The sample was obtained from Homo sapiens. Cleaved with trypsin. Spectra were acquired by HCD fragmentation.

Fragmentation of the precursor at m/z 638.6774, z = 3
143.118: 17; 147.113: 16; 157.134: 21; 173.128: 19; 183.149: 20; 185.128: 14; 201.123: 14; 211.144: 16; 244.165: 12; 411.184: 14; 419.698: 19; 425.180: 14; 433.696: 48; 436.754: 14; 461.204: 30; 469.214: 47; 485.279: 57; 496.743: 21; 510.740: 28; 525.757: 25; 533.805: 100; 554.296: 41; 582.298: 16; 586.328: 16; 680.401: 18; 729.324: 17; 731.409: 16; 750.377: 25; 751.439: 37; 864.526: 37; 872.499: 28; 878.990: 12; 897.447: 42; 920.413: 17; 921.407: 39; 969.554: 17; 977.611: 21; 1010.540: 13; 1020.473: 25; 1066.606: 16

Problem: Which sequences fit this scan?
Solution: (carb)-NGQTREHALLAYTLGVK
Assignment confidence: secure

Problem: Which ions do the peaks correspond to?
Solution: 433.70 (b7^2+), 469.21 (b8^2+), 751.44 (y7), 864.53 (y8), 525.76 (b9^2+), 977.61 (y9), 680.40 (y6), 729.32 (b6), 147.11 (y1), 586.33 (y16^3+), 582.30 (b10^2+), 425.18 (b7-17^2+), 878.99 (y16^2+)